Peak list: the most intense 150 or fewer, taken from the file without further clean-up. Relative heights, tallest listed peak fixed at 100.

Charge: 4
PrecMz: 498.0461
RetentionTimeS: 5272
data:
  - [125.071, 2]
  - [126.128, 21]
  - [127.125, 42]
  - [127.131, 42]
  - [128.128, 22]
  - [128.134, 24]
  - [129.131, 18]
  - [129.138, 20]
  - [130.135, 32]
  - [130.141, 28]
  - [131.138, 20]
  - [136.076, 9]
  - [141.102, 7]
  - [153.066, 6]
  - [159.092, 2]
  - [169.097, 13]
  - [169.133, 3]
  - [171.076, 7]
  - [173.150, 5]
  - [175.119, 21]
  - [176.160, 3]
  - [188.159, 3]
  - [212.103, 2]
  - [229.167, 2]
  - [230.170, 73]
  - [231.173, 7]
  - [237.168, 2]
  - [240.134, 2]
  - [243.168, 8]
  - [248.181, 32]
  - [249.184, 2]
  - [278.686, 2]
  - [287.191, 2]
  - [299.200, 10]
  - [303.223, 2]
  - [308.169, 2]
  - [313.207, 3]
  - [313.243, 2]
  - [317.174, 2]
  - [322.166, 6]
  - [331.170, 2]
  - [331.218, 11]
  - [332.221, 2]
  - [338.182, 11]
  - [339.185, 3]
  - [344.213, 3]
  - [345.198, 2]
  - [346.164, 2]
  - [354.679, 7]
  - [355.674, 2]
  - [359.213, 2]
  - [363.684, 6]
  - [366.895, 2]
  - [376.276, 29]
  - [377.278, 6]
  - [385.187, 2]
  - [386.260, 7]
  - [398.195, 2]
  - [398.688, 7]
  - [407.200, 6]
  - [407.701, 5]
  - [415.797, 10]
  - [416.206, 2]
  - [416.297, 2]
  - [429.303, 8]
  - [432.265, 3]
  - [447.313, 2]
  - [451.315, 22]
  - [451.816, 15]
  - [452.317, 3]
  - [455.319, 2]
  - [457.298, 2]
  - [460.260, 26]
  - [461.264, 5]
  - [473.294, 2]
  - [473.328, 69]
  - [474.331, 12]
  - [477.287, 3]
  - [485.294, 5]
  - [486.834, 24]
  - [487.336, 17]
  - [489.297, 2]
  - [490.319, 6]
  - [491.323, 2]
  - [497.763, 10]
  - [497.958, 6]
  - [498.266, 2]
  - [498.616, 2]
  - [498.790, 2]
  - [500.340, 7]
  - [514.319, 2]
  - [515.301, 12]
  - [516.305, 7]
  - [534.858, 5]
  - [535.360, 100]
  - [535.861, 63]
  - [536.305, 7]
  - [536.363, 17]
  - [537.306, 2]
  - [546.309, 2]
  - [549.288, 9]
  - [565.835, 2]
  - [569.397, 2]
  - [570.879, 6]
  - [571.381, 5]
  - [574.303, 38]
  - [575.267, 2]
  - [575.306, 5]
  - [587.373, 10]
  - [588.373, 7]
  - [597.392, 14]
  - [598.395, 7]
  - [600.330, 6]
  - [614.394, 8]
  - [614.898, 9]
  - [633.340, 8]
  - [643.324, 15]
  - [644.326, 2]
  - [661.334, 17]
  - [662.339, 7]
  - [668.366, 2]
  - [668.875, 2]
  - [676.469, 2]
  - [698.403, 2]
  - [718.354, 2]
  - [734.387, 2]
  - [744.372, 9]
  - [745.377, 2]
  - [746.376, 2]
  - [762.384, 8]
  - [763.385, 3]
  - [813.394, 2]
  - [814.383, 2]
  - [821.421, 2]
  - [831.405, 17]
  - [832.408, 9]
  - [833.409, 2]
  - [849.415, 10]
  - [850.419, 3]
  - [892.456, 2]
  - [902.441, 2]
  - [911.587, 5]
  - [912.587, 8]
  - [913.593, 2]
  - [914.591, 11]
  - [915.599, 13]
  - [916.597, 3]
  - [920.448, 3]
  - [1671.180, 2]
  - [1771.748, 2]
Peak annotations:
| m/z | ion |
|---|---|
| 126.128 | tag reporter |
| 127.125 | tag reporter |
| 127.131 | tag reporter |
| 128.128 | tag reporter |
| 128.134 | tag reporter |
| 129.131 | tag reporter |
| 129.138 | tag reporter |
| 130.135 | tag reporter |
| 130.141 | tag reporter |
| 131.138 | tag reporter |
| 141.102 | internal AP-28 |
| 169.097 | internal AP |
| 230.170 | cleaved tag |
| 231.173 | cleaved tag M+1 |
| 237.168 | y2^2 |
| 240.134 | internal APA |
| 303.223 | a1 |
| 331.218 | b1 |
| 332.221 | b1 M+1 |
| 376.276 | y1 |
| 377.278 | y1 M+1 |
| 415.797 | y3^2 |
| 416.297 | y3^2 M+1 |
| 429.303 | internal AK[TMT6plex] |
| 432.265 | a2 |
| 451.315 | y4^2 |
| 451.816 | y4^2 M+1 |
| 452.317 | y4^2 M+2 |
| 455.319 | y2-18 |
| 460.260 | b2 |
| 461.264 | b2 M+1 |
| 473.328 | y2 |
| 474.331 | y2 M+1 |
| 486.834 | y5^2 |
| 487.336 | y5^2 M+1 |
| 500.340 | internal AAK[TMT6plex] |
| 535.360 | y6^2 |
| 535.861 | y6^2 M+1 |
| 536.363 | y6^2 M+2 |
| 546.309 | a3 |
| 570.879 | y7^2 |
| 571.381 | y7^2 M+1 |
| 574.303 | b3 |
| 575.306 | b3 M+1 |
| 597.392 | internal PAAK[TMT6plex] |
| 598.395 | internal PAAK[TMT6plex] M+1 |
| 614.394 | y8^2 |
| 614.898 | y8^2 M+1 |
| 633.340 | a4 |
| 643.324 | b4-18 |
| 644.326 | b4-18 M+1 |
| 661.334 | b4 |
| 662.339 | b4 M+1 |
| 734.387 | a5 |
| 744.372 | b5-18 |
| 745.377 | b5-18 M+1 |
| 746.376 | b5-18 M+2 |
| 762.384 | b5 |
| 763.385 | b5 M+1 |
| 821.421 | a6 |
| 831.405 | b6-18 |
| 832.408 | b6-18 M+1 |
| 833.409 | b6-18 M+2 |
| 849.415 | b6 |
| 850.419 | b6 M+1 |
| 892.456 | a7 |
| 902.441 | b7-18 |
| 920.448 | b7 |
Top hit: [TMT6plex]-TENSTSAPAAK[TMT6plex]PK[TMT6plex]
ID confidence: 99%
PTMs: a TMT 6/10/11-plex tag on the N-terminus, a TMT 6/10/11-plex tag on K11 and a TMT 6/10/11-plex tag on K13
Chemical formula: C78[13C]12H152N19[15N]3O27
Bonds covered: 12 of 12
From protein: Histone H1.0 (H1-0, P07305)
Residues: 2-14

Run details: Sample source (organism): Homo sapiens. Protease used: trypsin. For these measurements the instrument was Q Exactive and fragmentation was done by HCD.